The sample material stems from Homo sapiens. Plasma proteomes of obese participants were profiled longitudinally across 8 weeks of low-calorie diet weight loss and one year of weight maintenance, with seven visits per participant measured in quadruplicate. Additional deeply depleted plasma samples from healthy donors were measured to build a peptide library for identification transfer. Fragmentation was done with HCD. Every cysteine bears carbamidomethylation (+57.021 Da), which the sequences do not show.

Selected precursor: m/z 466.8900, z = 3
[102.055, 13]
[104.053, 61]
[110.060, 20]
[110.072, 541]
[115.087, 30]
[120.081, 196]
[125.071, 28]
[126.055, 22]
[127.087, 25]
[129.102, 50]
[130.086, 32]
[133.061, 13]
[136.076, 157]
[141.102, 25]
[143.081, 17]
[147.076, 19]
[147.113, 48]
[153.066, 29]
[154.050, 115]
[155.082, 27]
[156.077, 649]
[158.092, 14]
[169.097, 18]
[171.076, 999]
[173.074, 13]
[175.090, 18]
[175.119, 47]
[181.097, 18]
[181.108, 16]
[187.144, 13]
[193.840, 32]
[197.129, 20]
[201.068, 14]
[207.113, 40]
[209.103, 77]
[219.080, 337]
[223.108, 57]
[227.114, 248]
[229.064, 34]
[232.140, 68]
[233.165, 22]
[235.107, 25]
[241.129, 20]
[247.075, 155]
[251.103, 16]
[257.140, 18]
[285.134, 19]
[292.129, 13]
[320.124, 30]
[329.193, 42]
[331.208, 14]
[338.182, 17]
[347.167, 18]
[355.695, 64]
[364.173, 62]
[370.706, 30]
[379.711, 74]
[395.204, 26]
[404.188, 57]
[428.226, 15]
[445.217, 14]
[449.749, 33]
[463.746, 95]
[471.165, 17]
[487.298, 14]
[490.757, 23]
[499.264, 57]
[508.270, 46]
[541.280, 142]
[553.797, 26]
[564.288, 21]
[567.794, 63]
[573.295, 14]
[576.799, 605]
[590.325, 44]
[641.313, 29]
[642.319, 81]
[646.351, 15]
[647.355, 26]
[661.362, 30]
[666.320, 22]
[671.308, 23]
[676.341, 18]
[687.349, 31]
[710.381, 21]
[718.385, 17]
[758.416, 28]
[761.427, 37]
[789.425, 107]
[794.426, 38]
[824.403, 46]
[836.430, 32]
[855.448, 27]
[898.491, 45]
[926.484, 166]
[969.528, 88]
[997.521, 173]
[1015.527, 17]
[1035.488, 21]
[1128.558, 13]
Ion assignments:
ion	m/z
y1 +H	156.077
y2 +A	227.114
y3 +H	364.173
y5 +SI	564.288
y7 +PY	824.403
y8++ +R	490.757
y9++ +T	541.280
y10++ +A	576.799
y11++ +M	642.319
b2 +N(+0.98)M	247.075
b9	1035.488
y2-H2O	209.103
y10-H2O++	567.794
b2-H2O	229.064
a2	219.080
YS-CO internal	223.108
YS internal	251.103
ATR internal	329.193
SIH internal	338.182
immonium M	104.053
immonium H	110.072
immonium Y	136.076
Proposed peptide: N(+0.98)MATRPYSIHAH
Confidence: 0.99
Alternative assignments: none found
Modified residues: deamidation on N1
Molecular formula: C60H91N19O18S
Precursor mass error: -2.0 ppm
Matched intensity: 47%
From protein: Ceruloplasmin (CP, P00450)
Location: 826-837
Measured neutral mass: 1397.648 Da